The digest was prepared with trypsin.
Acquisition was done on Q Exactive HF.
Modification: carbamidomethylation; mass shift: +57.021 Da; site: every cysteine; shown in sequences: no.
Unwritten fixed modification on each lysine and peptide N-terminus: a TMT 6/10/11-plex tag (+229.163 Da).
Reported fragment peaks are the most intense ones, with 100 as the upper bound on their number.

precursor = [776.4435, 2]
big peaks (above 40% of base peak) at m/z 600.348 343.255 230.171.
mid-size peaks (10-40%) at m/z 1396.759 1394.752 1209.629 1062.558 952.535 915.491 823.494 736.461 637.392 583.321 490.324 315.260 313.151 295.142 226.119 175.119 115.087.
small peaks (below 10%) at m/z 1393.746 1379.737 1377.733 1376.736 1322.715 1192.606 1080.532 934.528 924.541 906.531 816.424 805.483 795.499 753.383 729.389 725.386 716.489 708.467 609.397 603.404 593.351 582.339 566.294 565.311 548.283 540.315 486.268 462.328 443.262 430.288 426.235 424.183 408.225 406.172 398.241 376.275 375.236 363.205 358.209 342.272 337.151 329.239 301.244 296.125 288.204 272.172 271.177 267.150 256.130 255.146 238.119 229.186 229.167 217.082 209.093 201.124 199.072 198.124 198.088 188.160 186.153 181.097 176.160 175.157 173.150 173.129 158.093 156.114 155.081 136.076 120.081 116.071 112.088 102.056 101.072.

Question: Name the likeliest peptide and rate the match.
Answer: LFFVSEPQSIR (near certain, 99%)

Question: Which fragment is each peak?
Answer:
m/z 230.171: whole tag
m/z 600.348: y5
m/z 343.255: b1
m/z 637.392: b3
m/z 490.324: b2
m/z 315.260: a1
m/z 175.119: y1
m/z 226.119: int PQ
m/z 583.321: y5-NH3
m/z 1209.629: y10
m/z 952.535: b6
m/z 736.461: b4
m/z 823.494: b5
m/z 1062.558: y9
m/z 313.151: int PQS
m/z 295.142: int PQS-H2O
m/z 915.491: y8
m/z 120.081: imm(F)
m/z 816.424: y7
m/z 609.397: a3
m/z 462.328: a2
m/z 805.483: b5-H2O
m/z 173.129: int SI-CO
m/z 934.528: b6-H2O
m/z 158.093: y1-NH3
m/z 924.541: a6
m/z 198.124: int PQ-CO
m/z 708.467: a4
m/z 426.235: int PQSI
m/z 375.236: y3
m/z 358.209: y3-NH3
m/z 729.389: y6
m/z 288.204: y2
m/z 102.056: imm(E)
m/z 112.088: imm(R-NH3)
m/z 201.124: int SI
m/z 582.339: y5-H2O
m/z 271.177: y2-NH3
m/z 217.082: int SE
m/z 1192.606: y10-NH3
m/z 795.499: a5
m/z 101.072: imm(Q)
m/z 486.268: y4-NH3
m/z 199.072: int SE-H2O

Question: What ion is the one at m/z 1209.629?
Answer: m/z 1209.629 is identified as y10, representing the last 10 residues (FFVSEPQSIR), charge 1+.

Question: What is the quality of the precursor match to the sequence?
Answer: theoretical_mz=776.4403; error=+4.2 ppm.